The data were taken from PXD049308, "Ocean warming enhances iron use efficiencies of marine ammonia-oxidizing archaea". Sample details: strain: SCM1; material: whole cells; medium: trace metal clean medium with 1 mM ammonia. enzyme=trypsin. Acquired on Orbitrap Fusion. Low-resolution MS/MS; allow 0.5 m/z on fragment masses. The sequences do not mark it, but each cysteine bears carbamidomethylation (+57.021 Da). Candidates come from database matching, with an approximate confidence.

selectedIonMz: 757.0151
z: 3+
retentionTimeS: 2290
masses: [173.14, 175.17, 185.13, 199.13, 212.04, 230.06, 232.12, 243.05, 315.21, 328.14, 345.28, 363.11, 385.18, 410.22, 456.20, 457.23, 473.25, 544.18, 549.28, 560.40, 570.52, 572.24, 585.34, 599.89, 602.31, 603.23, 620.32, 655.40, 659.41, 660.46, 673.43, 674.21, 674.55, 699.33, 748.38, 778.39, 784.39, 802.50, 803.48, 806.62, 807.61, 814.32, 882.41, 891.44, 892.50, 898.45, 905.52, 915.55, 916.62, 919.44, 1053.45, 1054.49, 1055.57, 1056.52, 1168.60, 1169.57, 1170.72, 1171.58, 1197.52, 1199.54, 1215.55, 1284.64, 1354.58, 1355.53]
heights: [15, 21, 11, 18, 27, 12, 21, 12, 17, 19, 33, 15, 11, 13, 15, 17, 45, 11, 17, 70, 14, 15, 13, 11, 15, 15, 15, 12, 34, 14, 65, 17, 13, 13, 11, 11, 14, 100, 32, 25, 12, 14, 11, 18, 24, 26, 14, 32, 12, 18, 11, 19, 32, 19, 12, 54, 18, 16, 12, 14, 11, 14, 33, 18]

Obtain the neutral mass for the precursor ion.
Result 2268.023 Da; calc: (m/z − 1.00728) × 3.

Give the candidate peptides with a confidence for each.
GTENAFYDPDDEIELSQLGR (99%)

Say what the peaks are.
175.17  y1
232.12  y2
345.28  y3
173.14  y3^2
560.40  y5
673.43  y6
802.50  y7
915.55  y8
620.32  b6
898.45  b8
1354.58  b12
655.40  y6-H2O
385.18  b4-NH3
456.20  b5-NH3
602.31  b6-H2O
473.25  b5 or y4
803.48  y7 M+1
916.62  y8 M+1
1355.53  b12 M+1

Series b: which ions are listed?
b6, b8 and b12.